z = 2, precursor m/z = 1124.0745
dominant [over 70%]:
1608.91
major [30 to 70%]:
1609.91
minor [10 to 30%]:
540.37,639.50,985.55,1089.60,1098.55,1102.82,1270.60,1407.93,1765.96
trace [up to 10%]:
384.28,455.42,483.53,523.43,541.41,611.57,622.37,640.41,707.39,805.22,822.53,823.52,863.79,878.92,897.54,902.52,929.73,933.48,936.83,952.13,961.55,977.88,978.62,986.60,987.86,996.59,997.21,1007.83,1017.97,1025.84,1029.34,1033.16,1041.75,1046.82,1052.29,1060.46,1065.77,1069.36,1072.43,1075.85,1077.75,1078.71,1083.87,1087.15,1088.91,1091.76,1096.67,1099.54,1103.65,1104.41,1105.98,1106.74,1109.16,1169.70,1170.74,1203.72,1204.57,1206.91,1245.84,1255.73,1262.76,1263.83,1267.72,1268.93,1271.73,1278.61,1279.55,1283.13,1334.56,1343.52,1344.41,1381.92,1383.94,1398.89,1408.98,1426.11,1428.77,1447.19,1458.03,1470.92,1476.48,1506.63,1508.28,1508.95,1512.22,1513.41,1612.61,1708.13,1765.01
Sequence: [Carbamidomethyl]-VVAGVGVPQITAIYDC[Carbamidomethyl]ATEAR
Confidence in the match: favoured, 70%
Could also be: none
Observed mass: 2246.134 Da
Peaks accounted for: 1608.91 y14 | 1609.91 y14 M+1 | 985.55 y8 | 1098.55 y9 | 540.37 b6 | 639.50 b7 | 1270.60 y11 | 1407.93 b14-H2O | 1765.96 y16 M+1 | 1271.73 y11 M+1 | 1169.70 y10 | 1765.01 y16 | 986.60 y8 M+1 | 384.28 b4 | 822.53 y7 | 1099.54 y9 M+1 | 611.57 a7 | 1262.76 b13 | 1078.71 b11 | 1263.83 b13 M+1 | 640.41 b7 M+1 | 1170.74 y10 M+1 | 455.42 a5 | 1245.84 b13-NH3 | 823.52 y7 M+1 | 977.88 b10 | 483.53 b5 | 1426.11 b14 | 541.41 b6 M+1 | 707.39 y6

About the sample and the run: Species of origin: Staphylococcus aureus subsp. aureus str. Newman. Sample conditions: strain: Newman; material: cells; medium: chemically defined medium without methionine; treatment: methionine addition after methionine deprivation; dose: 10 mM methionine; time: 60 min after methionine addition; method: Orbitrap Elite, label-free. Digestion was done with trypsin. Tandem mass spectra were obtained by CID. Fragment tolerance: 0.5 m/z.